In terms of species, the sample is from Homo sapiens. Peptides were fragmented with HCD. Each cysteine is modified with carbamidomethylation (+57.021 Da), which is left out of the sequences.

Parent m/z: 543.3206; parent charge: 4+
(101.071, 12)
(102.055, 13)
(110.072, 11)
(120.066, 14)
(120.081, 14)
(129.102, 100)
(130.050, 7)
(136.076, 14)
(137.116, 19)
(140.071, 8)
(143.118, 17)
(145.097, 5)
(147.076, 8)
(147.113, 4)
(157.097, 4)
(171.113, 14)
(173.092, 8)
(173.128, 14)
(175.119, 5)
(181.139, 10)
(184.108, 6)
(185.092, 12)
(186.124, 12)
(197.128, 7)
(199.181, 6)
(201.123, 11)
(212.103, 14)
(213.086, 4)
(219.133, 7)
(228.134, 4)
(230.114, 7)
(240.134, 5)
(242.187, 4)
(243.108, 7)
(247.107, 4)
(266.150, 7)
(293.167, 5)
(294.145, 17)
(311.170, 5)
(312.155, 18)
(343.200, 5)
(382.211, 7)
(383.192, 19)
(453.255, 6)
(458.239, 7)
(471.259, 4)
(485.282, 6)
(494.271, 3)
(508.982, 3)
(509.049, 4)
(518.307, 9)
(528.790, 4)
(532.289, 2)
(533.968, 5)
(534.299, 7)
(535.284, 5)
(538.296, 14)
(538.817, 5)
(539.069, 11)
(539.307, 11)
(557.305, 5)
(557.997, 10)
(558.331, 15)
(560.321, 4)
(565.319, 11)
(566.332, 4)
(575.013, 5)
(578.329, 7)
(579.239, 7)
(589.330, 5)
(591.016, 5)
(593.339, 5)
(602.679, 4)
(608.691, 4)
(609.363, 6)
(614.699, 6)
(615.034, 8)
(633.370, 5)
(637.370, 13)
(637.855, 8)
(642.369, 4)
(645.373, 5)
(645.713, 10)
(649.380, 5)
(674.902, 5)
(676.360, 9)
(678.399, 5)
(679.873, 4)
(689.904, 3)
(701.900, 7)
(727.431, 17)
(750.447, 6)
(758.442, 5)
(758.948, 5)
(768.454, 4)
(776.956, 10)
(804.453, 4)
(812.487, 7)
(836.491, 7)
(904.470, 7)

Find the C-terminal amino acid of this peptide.
Threonine (T).

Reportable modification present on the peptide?
Nope.

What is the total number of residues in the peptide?
22 residues in total.

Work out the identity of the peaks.
y1 120.066
y2 219.133
y7 589.330
y8 676.360
y9 804.453
y13^2 637.855
y14^2 701.900
y15^2 758.442
y17^2 836.491
y17^3 557.997
y18^3 591.016
y19^3 614.699
b2 230.114
b8 768.454
b19^3 608.691
y1-18 102.055
y2-18 201.123
b2-18 212.103
b2-17 213.086
b3-18 311.170
b3-17 312.155
b4-18 382.211
b4-17 383.192
b6-18 538.296
b7-18 637.370
b8-18 750.447
b13-18^2 674.902
a1 101.071
p-18^4 538.817
p-17^4 539.069
int AVG 228.134
int GGAG 243.108
y17^3 13C 558.331
y19^3 13C 615.034
y15^2 13C 758.948

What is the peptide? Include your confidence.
{"QTVAVGVIKNVEKKSGGAGKVT": "high, 99%"}

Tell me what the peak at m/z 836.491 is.
The peak at m/z 836.491 is y17^2: the last 17 residues (GVIKNVEKKSGGAGKVT), charge 2+.